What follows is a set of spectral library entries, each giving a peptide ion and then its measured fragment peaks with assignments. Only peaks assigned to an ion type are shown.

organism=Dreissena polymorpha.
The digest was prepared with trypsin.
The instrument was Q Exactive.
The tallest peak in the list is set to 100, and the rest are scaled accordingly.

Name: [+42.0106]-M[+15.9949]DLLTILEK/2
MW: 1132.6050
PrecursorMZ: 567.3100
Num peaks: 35
84.081 6 imm K-NH3
86.097 30 imm L/I
102.056 2 imm E
129.102 9 y1-H2O
130.086 9 y1-NH3
147.113 15 y1
162.058 14 a1
187.144 5 internal LT-CO
190.053 100 b1
197.128 2 internal LT-H2O
201.124 7 internal DL-CO
215.139 13 internal LT
227.175 5 internal LL
229.119 9 internal DL
241.083 6 b2-CH4SO
243.134 6 internal LE
258.145 14 y2-H2O
276.156 15 y2
287.069 2 b2-H2O
305.080 59 b2
310.212 14 internal LLT-H2O
328.223 11 internal LLT
342.204 7 internal DLL
354.164 4 b3-CH4SO
389.240 27 y3
390.167 8 a3
418.164 11 b3
441.309 2 internal LLTI
443.251 12 internal DLLT
457.265 4 internal TILE
502.324 12 y4
603.370 20 y5
716.455 25 y6
829.545 8 y7
944.569 21 y8
Estimated confidence: very high, 99%

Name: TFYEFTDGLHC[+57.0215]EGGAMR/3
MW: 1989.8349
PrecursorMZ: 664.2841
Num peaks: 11
175.119 19 y1
221.128 100 a2
246.127 7 y5^2+
249.122 26 b2
459.189 20 y8^2+
491.236 17 y5
544.243 16 y10^2+
725.814 18 y13^2+
780.311 27 y7
917.372 32 y8
1030.470 14 y9
Estimated confidence: very high, 99%